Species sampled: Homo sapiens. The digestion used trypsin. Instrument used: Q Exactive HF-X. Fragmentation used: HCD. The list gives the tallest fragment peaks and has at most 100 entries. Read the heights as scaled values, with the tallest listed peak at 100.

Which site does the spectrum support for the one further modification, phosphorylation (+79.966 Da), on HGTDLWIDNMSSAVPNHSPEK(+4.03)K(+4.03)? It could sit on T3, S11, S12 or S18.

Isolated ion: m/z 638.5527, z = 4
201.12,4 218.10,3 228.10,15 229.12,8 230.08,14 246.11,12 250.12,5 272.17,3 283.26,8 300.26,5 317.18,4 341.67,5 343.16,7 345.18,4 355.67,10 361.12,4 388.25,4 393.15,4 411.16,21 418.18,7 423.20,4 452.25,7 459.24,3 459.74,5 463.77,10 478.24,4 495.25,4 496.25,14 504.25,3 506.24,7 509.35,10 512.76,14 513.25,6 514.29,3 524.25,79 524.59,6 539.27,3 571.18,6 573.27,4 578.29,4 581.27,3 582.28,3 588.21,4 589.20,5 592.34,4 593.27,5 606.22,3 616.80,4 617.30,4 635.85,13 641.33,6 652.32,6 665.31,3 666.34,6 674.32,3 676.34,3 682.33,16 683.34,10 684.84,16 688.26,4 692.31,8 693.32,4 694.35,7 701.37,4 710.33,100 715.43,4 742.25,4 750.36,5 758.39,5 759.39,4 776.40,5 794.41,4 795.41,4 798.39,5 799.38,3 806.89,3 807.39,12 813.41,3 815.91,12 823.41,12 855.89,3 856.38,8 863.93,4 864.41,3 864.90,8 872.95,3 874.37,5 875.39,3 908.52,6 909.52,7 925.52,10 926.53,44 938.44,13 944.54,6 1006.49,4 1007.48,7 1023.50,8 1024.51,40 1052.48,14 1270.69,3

Assigned site S18: HGTDLWIDNMSSAVPNHS(+79.97)PEK(+4.03)K(+4.03). Evidence: y8++ at 512.76, y6+ at 813.41 and y8+ at 1024.51. Fits S18. Does not fit S12. Compatible with y8++ at 512.76, y11++ at 641.33 and y8+ at 1024.51: S18. Not compatible: S11. There is a fit between b5+ at 524.25, b6+ at 710.33 and y8+ at 1024.51 and S18, and none between b5+ at 524.25, b6+ at 710.33 and y8+ at 1024.51 and T3.

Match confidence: high
Fragment annotation: y2+ = 283.26; y4+ = 509.35; y6+ = 813.41; y8+ = 1024.51; y8++ = 512.76; y11++ = 641.33; y12++ = 684.84; y13++ = 750.36; y14++ = 807.39; y15++ = 864.90; b4+ = 411.16; b5+ = 524.25; b6+ = 710.33; b6++ = 355.67; b7+ = 823.41; b8+ = 938.44; b9+ = 1052.48; y6-H3PO4+ = 715.43; y8-H3PO4+ = 926.53; y8-H2O+ = 1006.49; y8-NH3+ = 1007.48; y8-H3PO4++ = 463.77; y8-NH3++ = 504.25; y11-H3PO4++ = 592.34; y12-H3PO4++ = 635.85; y13-H3PO4++ = 701.37; y14-H3PO4++ = 758.39; y15-H3PO4++ = 815.91; y15-H2O++ = 855.89; y15-NH3++ = 856.38; b4-H2O+ = 393.15; b5-H2O+ = 506.24; b6-H2O+ = 692.31; a5+ = 496.25; a6+ = 682.33; a7+ = 795.41; int. DL-CO = 201.12; int. DL = 229.12; int. DN = 230.08; int. IDN = 343.16; int. SSAV = 345.18; int. DNM = 361.12; int. PNHS(+79.97)PE = 742.25